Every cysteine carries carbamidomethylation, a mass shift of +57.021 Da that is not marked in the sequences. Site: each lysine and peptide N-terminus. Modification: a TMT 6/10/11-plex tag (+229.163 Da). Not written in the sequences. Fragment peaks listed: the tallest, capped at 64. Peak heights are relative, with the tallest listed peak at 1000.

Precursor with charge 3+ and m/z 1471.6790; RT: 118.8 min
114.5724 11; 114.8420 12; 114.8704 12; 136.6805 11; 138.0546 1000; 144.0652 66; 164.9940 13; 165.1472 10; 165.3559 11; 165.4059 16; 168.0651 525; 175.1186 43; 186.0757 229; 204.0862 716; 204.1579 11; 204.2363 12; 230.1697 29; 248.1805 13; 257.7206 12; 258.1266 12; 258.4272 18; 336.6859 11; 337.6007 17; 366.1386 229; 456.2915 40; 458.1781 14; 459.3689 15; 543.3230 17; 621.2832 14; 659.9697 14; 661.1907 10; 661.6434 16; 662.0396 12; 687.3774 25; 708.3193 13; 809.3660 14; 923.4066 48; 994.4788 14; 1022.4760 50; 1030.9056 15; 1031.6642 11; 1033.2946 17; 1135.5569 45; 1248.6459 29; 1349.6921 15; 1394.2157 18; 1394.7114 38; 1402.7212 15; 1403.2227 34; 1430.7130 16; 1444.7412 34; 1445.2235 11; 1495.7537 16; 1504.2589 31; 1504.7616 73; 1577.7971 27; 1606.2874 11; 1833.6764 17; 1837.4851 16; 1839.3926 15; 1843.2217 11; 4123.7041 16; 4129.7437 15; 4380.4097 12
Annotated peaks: {"175.1186": "y1", "456.2915": "y4", "543.3230": "y5", "687.3774": "y7", "621.2832": "b4", "708.3193": "b5", "809.3660": "b6", "923.4066": "b7", "1022.4760": "b8", "1135.5569": "b9", "1248.6459": "b10", "1349.6921": "b11", "1577.7971": "b13", "994.4788": "a8", "138.0546": "HexNAc fragment", "144.0652": "HexNAc fragment", "168.0651": "HexNAc-2H2O", "186.0757": "HexNAc-H2O", "204.0862": "HexNAc", "366.1386": "HexHexNAc", "1402.7212": "Y0(2+)", "1504.2589": "Y1(2+)", "230.1697": "cleaved tag", "1403.2227": "Y0(2+) isotope", "1504.7616": "Y1(2+) isotope"}
Proposed peptides:
1. GCSSSTNVLLTLDNNVVNGSSPAIR with an N-glycan of about 1607 Da, composition not settled, taking the precursor as the M+2 isotope peak, probability 90%
Precursor neutral mass: 4412.015 Da

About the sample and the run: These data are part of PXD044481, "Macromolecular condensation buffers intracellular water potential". The material is from Mus musculus. Experimental condition: material: primary lung fibroblasts; tmt channels: control, hypoosmotic, hyperosmotic, low temperature, high temperature (duplicates) mixed in one run. Proteolysis: trypsin. Setup: Q Exactive, HCD.